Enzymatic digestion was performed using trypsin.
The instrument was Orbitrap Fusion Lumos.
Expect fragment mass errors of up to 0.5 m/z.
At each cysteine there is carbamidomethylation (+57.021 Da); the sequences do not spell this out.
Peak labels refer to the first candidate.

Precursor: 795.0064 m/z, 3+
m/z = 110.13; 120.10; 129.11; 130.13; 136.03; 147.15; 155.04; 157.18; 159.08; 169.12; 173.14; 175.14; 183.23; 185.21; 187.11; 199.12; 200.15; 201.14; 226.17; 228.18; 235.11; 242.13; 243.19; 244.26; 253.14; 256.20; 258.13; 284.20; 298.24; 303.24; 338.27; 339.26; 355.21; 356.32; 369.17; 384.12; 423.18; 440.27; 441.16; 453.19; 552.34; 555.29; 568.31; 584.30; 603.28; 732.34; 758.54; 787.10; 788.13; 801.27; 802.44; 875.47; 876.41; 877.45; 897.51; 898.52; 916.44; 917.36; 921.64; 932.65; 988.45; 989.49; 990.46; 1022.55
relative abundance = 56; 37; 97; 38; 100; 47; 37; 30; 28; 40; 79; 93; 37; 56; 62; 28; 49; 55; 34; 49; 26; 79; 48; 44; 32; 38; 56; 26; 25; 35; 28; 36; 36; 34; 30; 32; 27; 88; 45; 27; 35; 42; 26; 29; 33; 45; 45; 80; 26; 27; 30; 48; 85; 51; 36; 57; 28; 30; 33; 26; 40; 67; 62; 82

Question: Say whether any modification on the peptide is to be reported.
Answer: No modification to report.

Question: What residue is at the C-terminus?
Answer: R, that is, arginine.

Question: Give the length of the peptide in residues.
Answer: Residue count: 21.

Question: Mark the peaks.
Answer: y1 at 175.14, y2 at 303.24, y3 at 440.27, y4 at 555.29, y6 at 801.27, y7 at 916.44, y16++ at 932.65, b2 at 187.11, b3 at 258.13, y1-H2O at 157.18, y3-NH3 at 423.18, a2 at 159.08, imm. H at 110.13, imm. F at 120.10, imm. Y at 136.03

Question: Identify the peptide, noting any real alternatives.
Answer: DAAYVHGESGMEGYDFVDHQR 99%

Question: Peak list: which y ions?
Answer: y1, y2, y3, y4, y6, y7 and y16.

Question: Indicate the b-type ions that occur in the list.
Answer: b2 and b3.

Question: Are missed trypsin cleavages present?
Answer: Zero missed sites.